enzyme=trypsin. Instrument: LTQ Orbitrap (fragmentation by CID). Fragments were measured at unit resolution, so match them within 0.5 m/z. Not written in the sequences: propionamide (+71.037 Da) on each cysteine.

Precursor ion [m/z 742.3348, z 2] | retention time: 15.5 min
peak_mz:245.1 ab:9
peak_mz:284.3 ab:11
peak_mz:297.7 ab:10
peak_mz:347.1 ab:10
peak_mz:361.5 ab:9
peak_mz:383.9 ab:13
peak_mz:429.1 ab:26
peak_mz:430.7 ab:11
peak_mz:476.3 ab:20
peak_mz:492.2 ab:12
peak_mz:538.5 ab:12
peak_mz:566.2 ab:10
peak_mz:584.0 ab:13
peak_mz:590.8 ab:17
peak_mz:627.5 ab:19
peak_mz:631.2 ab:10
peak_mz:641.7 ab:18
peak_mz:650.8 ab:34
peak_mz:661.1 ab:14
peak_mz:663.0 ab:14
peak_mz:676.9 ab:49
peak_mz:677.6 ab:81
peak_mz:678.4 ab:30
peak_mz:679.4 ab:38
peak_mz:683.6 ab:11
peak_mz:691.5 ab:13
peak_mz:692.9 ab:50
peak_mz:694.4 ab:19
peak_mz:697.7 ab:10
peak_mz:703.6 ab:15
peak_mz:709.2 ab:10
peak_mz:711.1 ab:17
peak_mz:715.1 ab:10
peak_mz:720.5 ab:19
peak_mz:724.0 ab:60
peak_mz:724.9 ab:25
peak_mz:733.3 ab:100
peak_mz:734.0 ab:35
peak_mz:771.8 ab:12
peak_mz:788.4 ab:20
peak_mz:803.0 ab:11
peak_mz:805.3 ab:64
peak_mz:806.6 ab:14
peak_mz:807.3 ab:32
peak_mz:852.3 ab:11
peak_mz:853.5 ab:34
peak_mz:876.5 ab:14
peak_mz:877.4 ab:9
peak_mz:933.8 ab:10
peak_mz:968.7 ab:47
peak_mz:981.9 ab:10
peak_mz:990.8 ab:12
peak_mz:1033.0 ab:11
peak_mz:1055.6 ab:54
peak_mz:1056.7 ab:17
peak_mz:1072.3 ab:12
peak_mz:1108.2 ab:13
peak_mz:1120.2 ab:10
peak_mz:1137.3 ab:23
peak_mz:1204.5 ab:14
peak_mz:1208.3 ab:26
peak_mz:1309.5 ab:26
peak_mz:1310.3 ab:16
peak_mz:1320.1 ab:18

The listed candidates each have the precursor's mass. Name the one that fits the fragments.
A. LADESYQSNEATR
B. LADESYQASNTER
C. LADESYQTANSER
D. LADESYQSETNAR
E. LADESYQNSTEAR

A = LADESYQSNEATR.

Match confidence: confident
Explained peaks:
ion	m/z
precursor-H2O++	733.3
y(6)	677.6
y(7)	805.3
y(9)	1055.6
y(8)	968.7
b(6)	679.4
b(7)	807.3
b(4)	429.1
b(12)	1309.5
b(11)	1208.3
b(10)	1137.3
y(7)-NH3	788.4
y(4)	476.3
y(9) iso1	1056.7
b(12) iso1	1310.3
b(8)-H2O	876.5
y(3)	347.1